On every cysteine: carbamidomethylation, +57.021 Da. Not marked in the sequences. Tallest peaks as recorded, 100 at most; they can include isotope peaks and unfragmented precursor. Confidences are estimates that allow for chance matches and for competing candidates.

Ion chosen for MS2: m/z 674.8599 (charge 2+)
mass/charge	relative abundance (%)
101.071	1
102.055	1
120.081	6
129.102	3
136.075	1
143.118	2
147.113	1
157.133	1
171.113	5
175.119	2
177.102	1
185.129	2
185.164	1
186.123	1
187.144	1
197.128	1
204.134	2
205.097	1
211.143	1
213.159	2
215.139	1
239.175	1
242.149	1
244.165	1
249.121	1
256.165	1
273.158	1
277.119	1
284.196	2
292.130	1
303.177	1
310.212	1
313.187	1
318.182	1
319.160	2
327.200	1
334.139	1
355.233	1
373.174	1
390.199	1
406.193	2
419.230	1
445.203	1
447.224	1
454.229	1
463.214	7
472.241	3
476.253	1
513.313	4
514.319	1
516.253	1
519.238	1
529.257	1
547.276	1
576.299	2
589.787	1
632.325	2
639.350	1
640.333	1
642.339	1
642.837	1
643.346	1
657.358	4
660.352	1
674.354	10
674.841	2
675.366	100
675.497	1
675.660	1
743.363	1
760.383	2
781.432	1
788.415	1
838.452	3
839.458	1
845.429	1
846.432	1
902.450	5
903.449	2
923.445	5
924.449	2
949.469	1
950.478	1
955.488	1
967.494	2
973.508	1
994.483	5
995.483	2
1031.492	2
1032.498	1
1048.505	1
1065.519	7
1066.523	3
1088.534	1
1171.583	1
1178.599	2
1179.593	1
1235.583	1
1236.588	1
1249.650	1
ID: VAIAAYQIENEK
P(correct): 99%
Modifications: none
Precursor error: +1.3 ppm
Share of listed intensity explained: 21%
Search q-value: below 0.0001
Residues the ladder does not order: N10-E11
Peak annotations: 147.11 = y1 | 390.20 = y3 | 519.24 = y4 | 632.33 = y5 | 760.38 = y6 | 923.45 = y7 | 994.48 = y8 | 1065.52 = y9 | 1178.60 = y10 | 1249.65 = y11 | 171.11 = b2 | 284.20 = b3 | 355.23 = b4 | 129.10 = y1-H2O | 373.17 = y3-NH3 | 743.36 = y6-NH3 | 143.12 = a2 | 256.17 = internal AIA | 327.20 = internal AIAA | 419.23 = internal IAAY | 476.25 = internal AYQI | 101.07 = Q immonium | 102.06 = E immonium | 136.08 = Y immonium | 924.45 = y7 isotope | 995.48 = y8 isotope | 1066.52 = y9 isotope | 1179.59 = y10 isotope
Probably mixed in: IGFEGGQM(+15.99)PIQR/2 at m/z 674.84, with 175.12 = y1 | 303.18 = y2 | 318.18 = b3 | 447.22 = b4 | 513.31 = y4 | 660.35 = y5 | 845.43 = y7 | 902.45 = y8 | 1031.49 = y9 | 1235.58 = y11

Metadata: The sample was digested using trypsin. Precursors were fragmented using HCD; instrument: Orbitrap Exploris 480.